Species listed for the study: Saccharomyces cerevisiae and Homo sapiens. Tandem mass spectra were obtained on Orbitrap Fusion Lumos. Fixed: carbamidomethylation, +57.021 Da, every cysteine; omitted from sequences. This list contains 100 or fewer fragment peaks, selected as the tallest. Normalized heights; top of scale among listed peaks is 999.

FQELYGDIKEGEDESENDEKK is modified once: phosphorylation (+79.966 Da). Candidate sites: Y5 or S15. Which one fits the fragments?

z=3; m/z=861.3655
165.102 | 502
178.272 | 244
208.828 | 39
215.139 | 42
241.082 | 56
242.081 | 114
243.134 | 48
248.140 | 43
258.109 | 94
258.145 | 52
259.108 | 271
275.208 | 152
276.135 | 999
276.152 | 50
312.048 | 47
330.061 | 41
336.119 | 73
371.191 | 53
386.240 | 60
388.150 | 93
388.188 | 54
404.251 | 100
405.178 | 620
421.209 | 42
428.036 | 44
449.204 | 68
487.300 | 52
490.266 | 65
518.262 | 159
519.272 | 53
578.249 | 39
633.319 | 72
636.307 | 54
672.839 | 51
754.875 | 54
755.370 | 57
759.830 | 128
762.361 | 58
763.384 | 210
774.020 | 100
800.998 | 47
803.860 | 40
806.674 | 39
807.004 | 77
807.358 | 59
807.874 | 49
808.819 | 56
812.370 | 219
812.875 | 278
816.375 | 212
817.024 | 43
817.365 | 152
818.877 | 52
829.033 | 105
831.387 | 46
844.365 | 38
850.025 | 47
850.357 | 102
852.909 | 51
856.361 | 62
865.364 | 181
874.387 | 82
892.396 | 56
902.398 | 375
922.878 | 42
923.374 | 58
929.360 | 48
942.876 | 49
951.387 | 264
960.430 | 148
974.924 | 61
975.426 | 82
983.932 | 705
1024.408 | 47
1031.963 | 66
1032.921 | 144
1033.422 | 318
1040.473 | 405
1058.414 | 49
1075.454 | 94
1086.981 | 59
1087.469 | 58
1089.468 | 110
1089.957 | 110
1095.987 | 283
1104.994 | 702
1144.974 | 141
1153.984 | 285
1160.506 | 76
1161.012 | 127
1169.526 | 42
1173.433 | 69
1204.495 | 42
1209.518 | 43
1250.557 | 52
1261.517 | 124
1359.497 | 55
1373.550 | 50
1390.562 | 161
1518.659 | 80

Localization to S15 is in line with y14²⁺ at 865.364, y16²⁺ at 951.387 and y9 at 1173.433; localization to Y5 is not. The location is S15: FQELYGDIKEGEDES(+79.97)ENDEKK.

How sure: near certain
Assigned peaks: 276.14 b2, 983.93 y17-H3PO4²⁺, 1104.99 y19-H3PO4²⁺, 405.18 b3, 1040.47 y18-H3PO4²⁺, 902.40 y16-H3PO4²⁺, 1033.42 y17²⁺ isotope, 1153.98 y19²⁺, 259.11 b2-NH3, 951.39 y16²⁺, 816.38 y14-H3PO4²⁺, 865.36 y14²⁺, 1390.56 y12-H3PO4, 518.26 b4, 275.21 y2, 960.43 y8-H3PO4, 1032.92 y17²⁺, 1144.97 y19-H2O²⁺, 759.83 y13-H3PO4²⁺, 1261.52 y11-H3PO4, 1089.96 y18²⁺ isotope, 1089.47 y18²⁺, 404.25 y3, 258.11 internal QE, 1075.45 y9-H3PO4, 388.15 b3-NH3, 1518.66 y13-H3PO4, 336.12 internal YGD, 633.32 y5, 1173.43 y9, 449.20 internal LYGD, 490.27 a4, 856.36 y14-H2O²⁺, 386.24 y3-H2O, 923.37 y15²⁺ isotope, 762.36 y6, 808.82 y13²⁺, 1359.50 y11, 519.27 y4, 371.19 internal QEL, 258.15 internal KE, 1058.41 y8, 942.88 y16-NH3²⁺, 243.13 internal EL, 929.36 y7, 1024.41 y17-NH3²⁺, 831.39 y7-H3PO4, 248.14 a2, 215.14 internal EL-CO, 922.88 y15²⁺, 1204.50 y10-H3PO4